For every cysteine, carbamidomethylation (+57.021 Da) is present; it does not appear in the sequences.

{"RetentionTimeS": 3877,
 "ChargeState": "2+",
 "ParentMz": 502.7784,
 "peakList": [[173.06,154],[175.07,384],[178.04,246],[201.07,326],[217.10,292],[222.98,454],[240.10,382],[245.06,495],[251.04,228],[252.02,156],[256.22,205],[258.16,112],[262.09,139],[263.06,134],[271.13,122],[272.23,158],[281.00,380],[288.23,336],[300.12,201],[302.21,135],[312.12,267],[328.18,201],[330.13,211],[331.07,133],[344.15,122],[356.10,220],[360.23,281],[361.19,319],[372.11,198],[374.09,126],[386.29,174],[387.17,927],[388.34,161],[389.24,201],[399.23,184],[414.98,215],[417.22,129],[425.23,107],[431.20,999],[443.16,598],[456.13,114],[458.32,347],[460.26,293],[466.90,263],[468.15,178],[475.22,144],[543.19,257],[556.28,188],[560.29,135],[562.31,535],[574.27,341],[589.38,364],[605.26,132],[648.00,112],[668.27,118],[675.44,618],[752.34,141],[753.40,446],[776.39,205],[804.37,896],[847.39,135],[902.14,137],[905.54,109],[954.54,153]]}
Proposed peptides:
1. VTELMGQVK | 0.99
Molecular formula: C43H77N11O14S | Theoretical neutral mass: 1003.5372 Da | Error: +5.0 ppm | Matched intensity: 33% | Backbone bonds with an ion: 6 of 8 | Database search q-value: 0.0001 | Stretches of unproven order: Q7-K9
Assigned peaks: a2 173.06, b2 201.07, a3 302.21, b3-H2O 312.12, b3 330.13, y3 374.09, b4-H2O 425.23, y4 431.20, b4 443.16, b5-H2O 556.28, y5 562.31, b5 574.27, y6 675.44, y7 804.37, y8 905.54

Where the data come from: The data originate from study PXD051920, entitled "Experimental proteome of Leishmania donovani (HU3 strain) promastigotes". Species sampled: Leishmania donovani. The sample: strain: HU3; material: promastigote cells; time: mid-logarithmic growth phase; medium: RPMI with 10% fetal bovine serum and hemin. The peptides come from proteins digested with trypsin. Data were collected on LTQ Orbitrap Velos. Low-resolution MS/MS; allow 0.5 m/z on fragment masses.